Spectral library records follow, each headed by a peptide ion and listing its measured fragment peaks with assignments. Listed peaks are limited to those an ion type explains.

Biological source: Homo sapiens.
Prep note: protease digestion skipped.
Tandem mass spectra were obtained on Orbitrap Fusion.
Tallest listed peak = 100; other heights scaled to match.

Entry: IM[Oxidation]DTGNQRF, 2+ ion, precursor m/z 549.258
86.097 7 Imm-L/I
197.130 1 b2-CH4SO
261.129 2 b2
621.316 4 y5
722.363 6 y6
837.392 17 y7
920.430 3 y8-CH4SO
984.430 5 y8
1097.513 100 precursor
Confidence: almost certain

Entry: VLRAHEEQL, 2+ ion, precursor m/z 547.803
84.044 2 Imm-E-H2O
86.097 3 Imm-L/I
102.055 1 Imm-E
110.071 2 Imm-H
242.150 1 y2-H2O
243.134 1 y2-NH3
369.261 1 b3
538.798 1 precursor-H2O 2+
539.289 2 precursor-NH3 2+
577.357 4 b5
706.398 2 b6
807.447 2 a7
835.442 9 b7
935.504 1 a8
963.502 9 b8
1094.599 100 precursor
Confidence: almost certain

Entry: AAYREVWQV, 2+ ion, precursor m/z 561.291
84.045 7 Imm-E-H2O
101.072 6 Imm-Q
115.087 4 a2
118.088 5 y1
136.077 7 Imm-Y
143.083 3 b2
159.093 20 Imm-W
228.137 10 y2-H2O
229.121 8 y2-NH3
246.148 9 y2
315.149 4 internal-WQ
432.229 8 y3
462.252 7 b4
563.301 10 a5
591.296 13 b5
662.372 21 a6
690.365 50 b6
848.452 23 a7
876.447 65 b7
962.485 3 y7-NH3
976.509 8 a8
979.510 5 y7
1004.507 100 b8
1121.590 86 precursor
Confidence: almost certain

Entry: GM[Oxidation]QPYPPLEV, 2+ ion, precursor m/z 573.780
84.045 8 Imm-E-H2O
86.097 18 Imm-L/I
101.072 7 Imm-Q
104.053 6 Imm-M
118.087 7 y1
136.077 8 Imm-Y
229.120 16 y2-H2O
247.130 4 y2
269.125 4 b3-CH4SO
308.199 4 internal-PPL
333.126 11 b3
340.189 4 internal-PLE
389.183 5 internal-QPY
437.242 14 internal-PPLE
457.270 9 y4
554.323 100 y5
565.250 5 a5
576.216 4 b5-NH3
593.244 50 b5
690.291 5 b6
814.437 6 y7
900.436 16 b8
1029.479 18 b9
Confidence: almost certain